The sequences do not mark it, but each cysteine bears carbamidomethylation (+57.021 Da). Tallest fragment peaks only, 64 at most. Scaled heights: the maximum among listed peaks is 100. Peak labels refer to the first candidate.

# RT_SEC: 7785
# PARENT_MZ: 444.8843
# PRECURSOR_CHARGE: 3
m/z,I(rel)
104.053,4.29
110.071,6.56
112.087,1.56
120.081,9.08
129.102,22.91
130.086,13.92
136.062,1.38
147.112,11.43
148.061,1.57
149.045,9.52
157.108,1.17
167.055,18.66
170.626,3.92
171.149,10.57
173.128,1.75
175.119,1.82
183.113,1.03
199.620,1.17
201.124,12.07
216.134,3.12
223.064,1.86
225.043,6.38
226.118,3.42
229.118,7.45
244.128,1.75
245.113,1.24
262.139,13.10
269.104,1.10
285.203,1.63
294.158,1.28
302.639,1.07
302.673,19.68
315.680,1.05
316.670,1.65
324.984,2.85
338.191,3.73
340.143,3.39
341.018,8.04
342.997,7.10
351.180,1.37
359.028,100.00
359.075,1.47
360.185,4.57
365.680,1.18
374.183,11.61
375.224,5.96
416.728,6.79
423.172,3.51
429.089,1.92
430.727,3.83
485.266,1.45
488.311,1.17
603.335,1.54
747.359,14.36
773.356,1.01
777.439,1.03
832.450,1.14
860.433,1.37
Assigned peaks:
104.053  Imm-M
112.087  Imm-R-NH3
120.081  Imm-F
129.102  y1-H2O
130.086  y1-NH3
147.112  y1
199.620  b3-H2O 2+
244.128  y2-H2O
245.113  y2-NH3
262.139  y2
285.203  b2
316.670  b5-H3PO4 2+
374.183  b6-H3PO4 2+
375.224  y3
423.172  b6 2+
430.727  b7-H3PO4 2+
485.266  b4-H3PO4
488.311  y4
603.335  y5
747.359  b6-H3PO4
Suggested sequence: RKMS(ph)FDIIDK (confident, 99%)
Elemental formula: C55H94N15O19PS; Calculated monoisotopic mass: 1331.6309 Da; Error: +0.1 ppm; Explained intensity: 33%; Bond coverage: 6 of 9; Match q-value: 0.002; Source protein: SURP and G-patch domain-containing protein 2 (SUGP2, Q8IX01); Location: 312-321; Organism: Homo sapiens; Neutral mass: 1331.631 Da; Residues whose order the peaks leave open: R1-K2, M3-F5

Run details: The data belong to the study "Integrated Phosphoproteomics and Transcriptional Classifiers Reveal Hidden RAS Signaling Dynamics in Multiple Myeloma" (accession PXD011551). The sample material stems from Homo sapiens. Sample conditions: health: multiple myeloma; strain: AMO-1; extract: phosphopeptide enrichment (Fe3+-IMAC). The digestion used trypsin. The mass spectrometer used was Q Exactive Plus, with HCD as the fragmentation method.